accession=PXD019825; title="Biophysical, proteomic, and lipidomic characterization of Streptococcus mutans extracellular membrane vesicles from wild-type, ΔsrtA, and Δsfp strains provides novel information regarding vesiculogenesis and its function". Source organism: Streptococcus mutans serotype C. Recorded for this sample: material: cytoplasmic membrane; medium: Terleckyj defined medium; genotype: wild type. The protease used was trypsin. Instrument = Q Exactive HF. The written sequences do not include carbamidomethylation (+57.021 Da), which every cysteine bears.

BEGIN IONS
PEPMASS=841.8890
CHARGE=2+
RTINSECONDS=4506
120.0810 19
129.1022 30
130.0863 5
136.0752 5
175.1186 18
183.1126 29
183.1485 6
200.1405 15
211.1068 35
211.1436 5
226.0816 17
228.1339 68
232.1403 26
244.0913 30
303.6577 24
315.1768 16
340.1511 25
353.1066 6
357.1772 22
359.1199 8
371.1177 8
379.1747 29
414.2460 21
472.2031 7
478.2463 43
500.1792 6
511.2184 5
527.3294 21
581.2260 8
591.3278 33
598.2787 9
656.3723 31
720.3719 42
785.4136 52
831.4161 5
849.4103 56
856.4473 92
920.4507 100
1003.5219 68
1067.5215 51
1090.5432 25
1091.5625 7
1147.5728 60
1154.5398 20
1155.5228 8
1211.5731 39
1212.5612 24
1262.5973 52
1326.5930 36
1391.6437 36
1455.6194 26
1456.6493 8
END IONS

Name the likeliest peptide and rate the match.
{"LNEDGSFAEEIVM[Oxidation]GR": "99%"}

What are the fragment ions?
ion	m/z
y1	175.1186
y2	232.1403
y3	379.1747
y4	478.2463
y5	591.3278
y6	720.3719
y7	849.4103
y8	920.4507
y9	1067.5215
y10	1154.5398
y11	1211.5731
y12	1326.5930
b2	228.1339
b3	357.1772
b4	472.2031
y3-64	315.1768
y4-64	414.2460
y5-64	527.3294
y6-64	656.3723
y7-64	785.4136
y8-64	856.4473
y9-64	1003.5219
y11-64	1147.5728
y12-64	1262.5973
y13-64	1391.6437
b2-17	211.1068
b3-17	340.1511
b5-18	511.2184
a2	200.1405
int(NE-18)	226.0816
int(NE)	244.0913
int(NED)	359.1199
F immonium	120.0810

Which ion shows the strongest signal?
Peak at m/z 920.4507, assigned y8: the last 8 residues (AEEIVMGR), charge 1+.

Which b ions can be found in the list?
b2, b3 and b4.

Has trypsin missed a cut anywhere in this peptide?
Missed sites: 0.